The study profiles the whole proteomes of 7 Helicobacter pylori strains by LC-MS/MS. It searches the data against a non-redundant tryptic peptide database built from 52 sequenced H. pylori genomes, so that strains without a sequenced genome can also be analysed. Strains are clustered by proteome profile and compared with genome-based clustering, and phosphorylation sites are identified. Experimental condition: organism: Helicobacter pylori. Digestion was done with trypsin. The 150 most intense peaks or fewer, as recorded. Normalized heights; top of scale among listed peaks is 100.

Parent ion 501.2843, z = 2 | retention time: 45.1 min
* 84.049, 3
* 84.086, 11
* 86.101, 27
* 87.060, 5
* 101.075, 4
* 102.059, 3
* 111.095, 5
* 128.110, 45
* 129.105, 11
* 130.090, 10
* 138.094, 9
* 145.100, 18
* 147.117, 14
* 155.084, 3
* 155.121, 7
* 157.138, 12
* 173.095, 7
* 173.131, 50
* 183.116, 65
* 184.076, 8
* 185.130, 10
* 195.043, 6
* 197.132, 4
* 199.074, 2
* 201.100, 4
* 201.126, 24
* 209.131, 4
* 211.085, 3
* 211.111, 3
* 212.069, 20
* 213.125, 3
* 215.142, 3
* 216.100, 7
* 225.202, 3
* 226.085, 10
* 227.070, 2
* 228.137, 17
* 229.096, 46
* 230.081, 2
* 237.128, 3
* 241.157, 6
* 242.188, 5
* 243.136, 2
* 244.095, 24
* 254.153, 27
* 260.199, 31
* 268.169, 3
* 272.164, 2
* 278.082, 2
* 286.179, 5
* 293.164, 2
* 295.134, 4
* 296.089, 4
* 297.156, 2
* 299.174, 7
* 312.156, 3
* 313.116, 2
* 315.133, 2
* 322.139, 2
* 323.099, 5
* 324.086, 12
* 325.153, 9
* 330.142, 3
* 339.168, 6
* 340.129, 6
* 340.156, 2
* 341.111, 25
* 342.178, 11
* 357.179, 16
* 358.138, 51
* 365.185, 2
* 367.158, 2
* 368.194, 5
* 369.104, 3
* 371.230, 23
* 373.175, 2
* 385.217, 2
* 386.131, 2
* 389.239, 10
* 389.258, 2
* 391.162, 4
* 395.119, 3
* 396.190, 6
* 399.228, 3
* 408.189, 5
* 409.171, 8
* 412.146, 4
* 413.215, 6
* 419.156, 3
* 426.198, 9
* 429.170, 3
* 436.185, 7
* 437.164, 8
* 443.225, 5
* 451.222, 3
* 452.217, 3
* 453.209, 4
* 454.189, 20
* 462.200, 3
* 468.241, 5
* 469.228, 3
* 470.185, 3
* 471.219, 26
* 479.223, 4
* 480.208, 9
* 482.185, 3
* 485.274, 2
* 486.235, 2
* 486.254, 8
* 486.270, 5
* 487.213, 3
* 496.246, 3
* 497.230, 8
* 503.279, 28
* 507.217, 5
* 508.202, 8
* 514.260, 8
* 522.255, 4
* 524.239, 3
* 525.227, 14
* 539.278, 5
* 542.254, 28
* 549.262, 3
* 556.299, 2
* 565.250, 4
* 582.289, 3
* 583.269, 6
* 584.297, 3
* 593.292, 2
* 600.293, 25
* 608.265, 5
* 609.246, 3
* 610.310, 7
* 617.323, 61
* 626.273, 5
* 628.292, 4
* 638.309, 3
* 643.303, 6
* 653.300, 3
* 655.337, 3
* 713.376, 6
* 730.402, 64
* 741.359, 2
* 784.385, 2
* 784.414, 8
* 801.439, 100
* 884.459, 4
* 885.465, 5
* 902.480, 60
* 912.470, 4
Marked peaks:
- y2, 260.20
- y3, 389.24
- y4, 503.28
- y5, 617.32
- y6, 730.40
- y7, 801.44
- y8, 902.48
- b2, 201.13
- b3, 272.16
- y3-H2O, 371.23
- y4-H2O, 485.27
- y4-NH3, 486.25
- y4-H2O 2+, 243.14
- y5-NH3, 600.29
- y6-NH3, 713.38
- y7-NH3, 784.41
- y8-NH3, 885.47
- b2-H2O, 183.12
- b3-H2O, 254.15
- a2, 173.13
- LNN internal, 342.18
- ALNN internal, 413.22
- LNNE internal, 471.22
Rank 1: VTALNNELK
Est. probability: 0.99
Formula: C43H76N12O15
Error: -1.3 ppm
Share of listed intensity explained: 42%
Neutral mass: 1000.554 Da
Order not shown by the fragments: L8-K9